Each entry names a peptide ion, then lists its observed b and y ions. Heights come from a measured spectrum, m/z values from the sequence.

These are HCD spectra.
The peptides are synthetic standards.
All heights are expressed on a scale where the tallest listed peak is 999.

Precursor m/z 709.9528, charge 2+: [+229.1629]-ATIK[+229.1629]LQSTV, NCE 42
118.09   20 (y1)
219.13   90 (y2)
301.21   799 (b1)
306.17   10 (y3)
402.26   999 (b2)
434.22   10 (y4)
436.80   869 (b4++)
493.34   440 (b5++)
515.34   549 (b3)
557.37   659 (b6++)
600.89   220 (b7++)
651.41   80 (b8++)
872.60   80 (b4)
904.57   170 (y6)
985.68   20 (b5)
1017.65   70 (y7)
1113.74   10 (b6)
1118.70   90 (y8)

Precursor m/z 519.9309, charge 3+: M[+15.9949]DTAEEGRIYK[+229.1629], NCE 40
263.07   380 (b2)
364.12   50 (b3)
376.28   789 (y1)
404.77   60 (y4++)
433.28   829 (y5++)
497.80   709 (y6++)
539.34   729 (y2)
562.32   649 (y7++)
597.84   999 (y8++)
648.36   539 (y9++)
652.42   360 (y3)
705.87   240 (y10++)

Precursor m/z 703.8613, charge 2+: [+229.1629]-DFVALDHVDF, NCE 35
166.09   30 (y1)
281.11   50 (y2)
345.20   120 (b1)
492.27   150 (b2)
514.27   819 (b7++)
517.24   50 (y4)
563.81   60 (b8++)
591.33   230 (b3)
621.32   220 (b9++)
632.27   10 (y5)
662.37   330 (b4)
775.46   140 (b5)
890.48   999 (b6)
1027.54   20 (b7)

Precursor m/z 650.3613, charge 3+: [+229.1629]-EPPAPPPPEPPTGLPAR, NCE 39
175.12   90 (y1)
343.21   50 (y3)
356.21   60 (y7++)
359.21   340 (b1)
404.74   220 (y8++)
456.27   200 (b2)
513.31   30 (y5)
517.79   10 (y10++)
553.32   30 (b3)
566.31   220 (y11++)
614.36   40 (y6)
614.84   50 (y12++)
624.36   999 (b4)
663.36   20 (y13++)
711.41   100 (y7)
721.41   10 (b5)
808.47   390 (y8)
937.51   30 (y9)
1034.56   210 (y10)
1131.62   200 (y11)
1228.67   60 (y12)

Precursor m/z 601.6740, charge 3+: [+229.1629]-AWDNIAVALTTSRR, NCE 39
175.12   420 (y1)
260.15   20 (y4++)
301.21   140 (b1)
310.68   50 (y5++)
331.22   20 (y2)
367.22   80 (y6++)
402.74   110 (y7++)
418.25   30 (y3)
452.27   90 (y8++)
487.29   90 (b2)
487.79   70 (y9++)
519.30   60 (y4)
544.33   30 (y10++)
620.35   160 (y5)
658.87   30 (y12++)
716.36   999 (b4)
733.43   80 (y6)
751.91   70 (y13++)
804.47   130 (y7)
814.95   90 (b13++)
829.44   200 (b5)
900.48   290 (b6)
903.54   50 (y8)
974.57   50 (y9)
999.55   50 (b7)
1070.58   40 (b8)

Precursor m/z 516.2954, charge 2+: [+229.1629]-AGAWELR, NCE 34
175.12   500 (y1)
288.20   999 (y2)
301.21   80 (b1)
358.23   40 (b2)
417.25   10 (y3)
429.27   200 (b3)
603.32   20 (y4)
615.35   290 (b4)
674.36   20 (y5)
731.38   90 (y6)
744.39   929 (b5)
857.47   140 (b6)

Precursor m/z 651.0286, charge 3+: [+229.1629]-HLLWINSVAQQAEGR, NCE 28
175.12   30 (y1)
232.14   130 (y2)
297.20   80 (b3++)
344.67   30 (y6++)
361.18   120 (y3)
367.23   60 (b1)
380.19   30 (y7++)
390.24   559 (b4++)
432.22   190 (y4)
446.78   260 (b5++)
480.31   170 (b2)
503.81   370 (b6++)
547.32   340 (b7++)
560.28   200 (y5)
593.40   599 (b3)
632.37   70 (b9++)
688.34   370 (y6)
759.37   999 (y7)
779.48   500 (b4)
858.44   210 (y8)
892.56   240 (b5)
945.47   250 (y9)
1006.60   70 (b6)
1059.52   380 (y10)
1093.64   40 (b7)
1172.60   50 (y11)
1192.70   40 (b8)

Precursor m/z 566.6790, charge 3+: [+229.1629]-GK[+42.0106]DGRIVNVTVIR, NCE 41
175.12   999 (y1)
287.19   60 (b1)
288.20   90 (y2)
387.27   80 (y3)
393.23   220 (b5++)
457.30   170 (b2)
488.32   210 (y4)
556.32   450 (b8++)
563.86   869 (y10++)
572.32   709 (b3)
587.39   140 (y5)
605.86   180 (b9++)
629.35   60 (b4)
656.38   490 (b10++)
701.43   330 (y6)
705.92   140 (b11++)
706.42   100 (y12++)
762.46   90 (b12++)
800.50   300 (y7)
913.58   160 (y8)

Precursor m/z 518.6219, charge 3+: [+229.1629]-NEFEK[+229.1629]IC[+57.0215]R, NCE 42
175.12   749 (y1)
335.15   180 (y2)
344.21   350 (b1)
403.25   270 (y4++)
448.23   130 (y3)
467.77   60 (y5++)
473.26   709 (b2)
541.30   260 (y6++)
553.82   999 (b5++)
605.83   90 (y7++)
610.36   210 (b6++)
620.32   250 (b3)
749.37   310 (b4)
934.53   30 (y5)
1081.60   30 (y6)

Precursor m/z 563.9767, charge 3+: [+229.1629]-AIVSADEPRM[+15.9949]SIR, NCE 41
175.12   644 (y1)
288.20   222 (y2)
301.21   533 (b1)
375.24   178 (y3)
388.22   266 (y6++)
414.29   777 (b2)
452.74   44 (y7++)
513.36   533 (b3)
584.83   44 (b9++)
600.39   377 (b4)
671.43   155 (b5)
758.41   67 (b12++)
786.46   999 (b6)
915.50   377 (b7)
1012.55   22 (b8)

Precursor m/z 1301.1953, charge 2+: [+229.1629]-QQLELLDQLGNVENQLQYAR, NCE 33
175.12   330 (y1)
246.16   170 (y2)
358.23   729 (b1)
409.22   230 (y3)
486.29   709 (b2)
537.28   220 (y4)
599.37   549 (b3)
650.36   140 (y5)
728.41   999 (b4)
778.42   90 (y6)
841.50   659 (b5)
892.46   310 (y7)
954.58   470 (b6)
1021.51   180 (y8)
1069.61   879 (b7)
1120.57   80 (y9)
1122.58   20 (y19++)
1197.67   210 (b8)
1234.62   80 (y10)
1291.64   320 (y11)
1310.75   170 (b9)
1367.77   40 (b10)
1404.72   120 (y12)
1481.82   50 (b11)
1532.78   260 (y13)
1580.88   40 (b12)
1647.81   90 (y14)
1709.93   20 (b13)
1760.89   50 (y15)
1873.98   20 (y16)